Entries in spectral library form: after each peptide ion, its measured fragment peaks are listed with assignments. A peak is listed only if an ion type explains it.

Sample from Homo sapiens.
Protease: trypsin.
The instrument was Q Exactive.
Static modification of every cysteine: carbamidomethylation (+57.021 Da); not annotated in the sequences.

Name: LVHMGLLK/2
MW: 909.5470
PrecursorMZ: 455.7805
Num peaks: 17
104.053 45 imm(M)
110.072 100 imm(H)
129.102 84 y1-H2O
130.086 57 y1-NH3
147.113 72 y1
185.164 78 a2
260.197 15 y2
302.153 11 MGL internal
349.705 93 y6^2
350.215 21 b3
399.238 12 y7^2
430.299 12 y4
439.209 13 HMGL internal
538.280 12 b5
561.341 32 y5
651.361 13 b6
698.397 33 y6
Confidence: very high